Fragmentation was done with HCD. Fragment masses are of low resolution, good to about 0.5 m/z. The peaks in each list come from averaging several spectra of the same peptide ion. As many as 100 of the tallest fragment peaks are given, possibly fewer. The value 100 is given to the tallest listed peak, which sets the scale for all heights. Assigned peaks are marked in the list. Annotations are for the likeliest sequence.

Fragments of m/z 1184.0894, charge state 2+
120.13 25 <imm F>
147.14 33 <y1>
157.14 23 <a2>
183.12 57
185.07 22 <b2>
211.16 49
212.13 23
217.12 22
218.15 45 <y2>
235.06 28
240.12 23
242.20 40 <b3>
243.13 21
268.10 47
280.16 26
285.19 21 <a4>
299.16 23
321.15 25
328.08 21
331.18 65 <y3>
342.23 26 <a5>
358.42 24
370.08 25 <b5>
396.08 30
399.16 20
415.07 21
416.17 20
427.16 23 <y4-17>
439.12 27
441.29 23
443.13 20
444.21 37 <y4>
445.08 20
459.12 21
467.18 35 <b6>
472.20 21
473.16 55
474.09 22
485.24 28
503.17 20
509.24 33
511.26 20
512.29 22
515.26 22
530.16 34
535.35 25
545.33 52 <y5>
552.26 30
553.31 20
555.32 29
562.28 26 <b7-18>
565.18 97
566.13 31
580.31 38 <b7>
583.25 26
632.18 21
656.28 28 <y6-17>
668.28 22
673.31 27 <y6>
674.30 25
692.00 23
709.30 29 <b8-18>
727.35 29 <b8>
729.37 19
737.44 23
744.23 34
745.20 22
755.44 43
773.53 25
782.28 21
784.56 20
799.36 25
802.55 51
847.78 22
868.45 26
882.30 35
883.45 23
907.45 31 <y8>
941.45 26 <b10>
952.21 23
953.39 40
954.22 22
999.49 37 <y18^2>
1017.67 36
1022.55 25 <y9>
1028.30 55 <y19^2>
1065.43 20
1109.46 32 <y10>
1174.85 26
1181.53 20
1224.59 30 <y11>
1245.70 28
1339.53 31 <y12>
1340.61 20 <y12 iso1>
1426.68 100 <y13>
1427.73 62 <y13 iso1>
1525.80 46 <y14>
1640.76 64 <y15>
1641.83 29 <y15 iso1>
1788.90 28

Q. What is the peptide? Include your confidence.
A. ALGAGPLFDVSDDSDYAQTLLAK
How sure: secure, 99%
Not ruled out: none close

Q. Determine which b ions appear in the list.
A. b2, b3, b5, b6, b7, b8 and b10.

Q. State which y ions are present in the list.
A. y1, y2, y3, y4, y5, y6, y8, y9, y10, y11, y12, y13, y14, y15, y18 and y19.